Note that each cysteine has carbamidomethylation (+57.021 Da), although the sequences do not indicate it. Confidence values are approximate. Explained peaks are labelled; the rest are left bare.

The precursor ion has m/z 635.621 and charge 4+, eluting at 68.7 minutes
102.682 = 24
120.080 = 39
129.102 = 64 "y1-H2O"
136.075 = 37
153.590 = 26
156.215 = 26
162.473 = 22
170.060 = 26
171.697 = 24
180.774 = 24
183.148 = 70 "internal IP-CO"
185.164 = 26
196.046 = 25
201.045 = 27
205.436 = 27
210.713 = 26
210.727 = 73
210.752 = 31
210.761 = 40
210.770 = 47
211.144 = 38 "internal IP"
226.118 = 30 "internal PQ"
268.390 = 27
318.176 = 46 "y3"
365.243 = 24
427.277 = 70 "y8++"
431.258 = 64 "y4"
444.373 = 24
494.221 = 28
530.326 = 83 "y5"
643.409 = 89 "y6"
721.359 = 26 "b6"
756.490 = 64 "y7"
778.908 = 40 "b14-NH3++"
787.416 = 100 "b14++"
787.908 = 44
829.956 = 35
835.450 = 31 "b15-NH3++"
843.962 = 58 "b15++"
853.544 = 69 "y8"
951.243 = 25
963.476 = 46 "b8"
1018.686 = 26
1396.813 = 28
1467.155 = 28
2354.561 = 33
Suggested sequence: NELHNLLEKPQLSGIPILVLGNK
Assignment confidence: 90%
Lower-ranked matches: none
Modified residues: none
Formula: C115H195N31O33
Calculated mass: 2538.4534 Da
Bond coverage: 9 of 22
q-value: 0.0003
Measured neutral mass: 2538.455 Da
Stretches of unproven order: N1-L6, L7-E8, K9-G14, G21-K23

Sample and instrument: Source organism: Actinia fragacea. Sample details: extract: SDT buffer protein extract, trypsin digest. Protease for the digest: trypsin. Mass spectrometer used: Q Exactive HF.